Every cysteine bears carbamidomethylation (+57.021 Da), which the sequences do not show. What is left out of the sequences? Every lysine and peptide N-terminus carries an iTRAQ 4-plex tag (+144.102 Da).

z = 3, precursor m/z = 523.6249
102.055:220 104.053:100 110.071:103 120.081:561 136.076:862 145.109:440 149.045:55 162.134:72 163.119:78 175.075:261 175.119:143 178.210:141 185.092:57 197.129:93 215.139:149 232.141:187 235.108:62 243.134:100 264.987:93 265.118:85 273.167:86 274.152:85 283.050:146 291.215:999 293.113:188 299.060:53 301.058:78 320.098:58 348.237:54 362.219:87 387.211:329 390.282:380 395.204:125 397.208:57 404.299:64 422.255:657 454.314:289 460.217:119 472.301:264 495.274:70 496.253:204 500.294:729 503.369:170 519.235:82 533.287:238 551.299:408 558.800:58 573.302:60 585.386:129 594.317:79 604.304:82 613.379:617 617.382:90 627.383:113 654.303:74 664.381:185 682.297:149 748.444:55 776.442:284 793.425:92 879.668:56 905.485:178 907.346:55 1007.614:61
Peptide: QNLLYEIEMK
How sure: confident, 99%
Mods: only the fixed ones
Chemical formula: C65[13C]6H117N15[15N]2O20S
Matched intensity: 60%
Backbone bonds with an ion: 9 of 9
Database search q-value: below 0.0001
Protein match: Cilia- and flagella- associated protein 210 (Cfap210, A0JLY1)
Matched peaks:
291.22 y1+ +K
422.26 y2+ +M
551.30 y3+ +E
664.38 y4+ +I
793.43 y5+ +E
273.17 b1+ +Q
387.21 b2+ +N
500.29 b3+ +L
613.38 b4+ +L
776.44 b5+ +Y
905.49 b6+ +E
533.29 y3-H2O+
472.30 a3+
585.39 a4+
748.44 a5+
215.14 internal EI-CO
243.13 internal EI
265.12 internal YE-CO
293.11 internal YE
102.06 immonium E
104.05 immonium M
136.08 immonium Y
145.11 tag ion

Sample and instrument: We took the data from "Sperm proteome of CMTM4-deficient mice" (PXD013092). The sample was sourced from Mus musculus. Conditions of this sample: material: sperm; itraq mix: Cmtm4 knockout and wild type. Digestion of the proteins employed trypsin. The instrument was Q Exactive.